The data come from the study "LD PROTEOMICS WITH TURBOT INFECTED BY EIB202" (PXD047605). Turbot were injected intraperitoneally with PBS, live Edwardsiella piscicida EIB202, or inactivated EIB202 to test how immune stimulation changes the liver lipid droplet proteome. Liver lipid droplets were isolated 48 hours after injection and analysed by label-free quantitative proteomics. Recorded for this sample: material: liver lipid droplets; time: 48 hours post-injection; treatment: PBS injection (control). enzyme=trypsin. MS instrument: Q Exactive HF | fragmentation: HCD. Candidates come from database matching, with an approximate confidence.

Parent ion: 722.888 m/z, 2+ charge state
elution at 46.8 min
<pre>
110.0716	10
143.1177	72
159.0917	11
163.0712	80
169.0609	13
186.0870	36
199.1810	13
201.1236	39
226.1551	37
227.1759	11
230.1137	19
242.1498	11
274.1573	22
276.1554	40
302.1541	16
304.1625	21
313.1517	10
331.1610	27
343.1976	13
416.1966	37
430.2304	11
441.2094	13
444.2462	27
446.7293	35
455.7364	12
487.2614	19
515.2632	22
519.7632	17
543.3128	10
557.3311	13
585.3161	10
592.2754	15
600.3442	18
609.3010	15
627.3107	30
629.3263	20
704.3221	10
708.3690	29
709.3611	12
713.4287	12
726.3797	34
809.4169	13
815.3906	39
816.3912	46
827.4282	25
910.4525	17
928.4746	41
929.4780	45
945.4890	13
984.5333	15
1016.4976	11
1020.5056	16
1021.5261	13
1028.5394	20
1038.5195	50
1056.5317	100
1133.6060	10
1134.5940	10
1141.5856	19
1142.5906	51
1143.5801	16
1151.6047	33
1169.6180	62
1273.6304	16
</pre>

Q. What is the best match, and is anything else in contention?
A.
#1 GQGPTSVVTTQIISG, 99%

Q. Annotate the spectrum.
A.
- y2, 163.07
- b2-NH3, 169.06
- b2, 186.09
- int II-CO, 199.18
- int VT, 201.12
- int II, 227.18
- int TQ, 230.11
- int QI, 242.15
- y3, 276.16
- int TTQ-H2O, 313.15
- int TTQ, 331.16
- int TQI, 343.20
- int VTTQ, 430.23
- b5, 441.21
- int TTQI, 444.25
- b7-H2O, 609.30
- b7, 627.31
- b8-H2O, 708.37
- b8, 726.38
- b9-H2O, 809.42
- b9, 827.43
- b10, 928.47
- b10 isotope, 929.48
- a11, 1028.54
- b11-H2O, 1038.52
- b11, 1056.53
- b12-H2O, 1151.60
- b12, 1169.62

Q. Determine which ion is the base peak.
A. What appears at m/z 1056.5317 is b11, namely the first 11 residues (GQGPTSVVTTQ), charge 1+.

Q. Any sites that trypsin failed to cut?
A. Missed cleavages: none.

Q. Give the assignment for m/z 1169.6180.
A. Identity of m/z 1169.6180: b12 - the first 12 residues (GQGPTSVVTTQI), charge 1+.